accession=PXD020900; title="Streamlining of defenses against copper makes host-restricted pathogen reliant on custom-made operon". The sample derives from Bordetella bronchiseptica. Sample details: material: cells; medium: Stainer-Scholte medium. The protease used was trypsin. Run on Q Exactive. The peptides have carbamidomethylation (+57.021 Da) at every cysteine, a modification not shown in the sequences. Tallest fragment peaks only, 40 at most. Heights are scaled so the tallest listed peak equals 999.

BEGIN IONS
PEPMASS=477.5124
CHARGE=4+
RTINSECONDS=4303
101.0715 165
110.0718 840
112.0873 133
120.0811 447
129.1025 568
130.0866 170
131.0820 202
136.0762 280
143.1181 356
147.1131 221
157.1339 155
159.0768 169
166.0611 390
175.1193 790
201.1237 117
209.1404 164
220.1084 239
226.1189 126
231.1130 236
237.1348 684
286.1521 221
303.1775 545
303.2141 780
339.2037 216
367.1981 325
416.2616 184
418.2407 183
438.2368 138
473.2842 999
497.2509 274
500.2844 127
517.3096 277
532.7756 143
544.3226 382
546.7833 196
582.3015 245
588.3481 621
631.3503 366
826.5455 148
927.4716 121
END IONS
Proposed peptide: VHKGYAHAEVALSAGIQR
Chance of being right: 99%
Elemental formula: C84H135N27O24; Calculated mass: 1906.0173 Da; Precursor mass error: +1.7 ppm; Cleavages seen: 10 of 17; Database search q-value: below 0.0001; Source protein: Phosphoenolpyruvate synthase (ppsA, A0ABR4RGW5); Residues: 170-187; Neutral mass: 1906.020 Da; Residues the ladder does not order: V1-H2, K3-E9
Peak annotations:
101.0715 imm(Q)
110.0718 imm(H)
112.0873 imm(R-NH3)
131.0820 int. SA-CO
136.0762 imm(Y)
159.0768 int. SA
175.1193 y1
201.1237 int. LS
209.1404 a2
237.1348 b2
286.1521 y2-NH3
303.1775 y2
416.2616 y3
473.2842 y4
497.2509 b9²⁺
544.3226 y5
546.7833 b10²⁺
582.3015 b11²⁺
631.3503 y6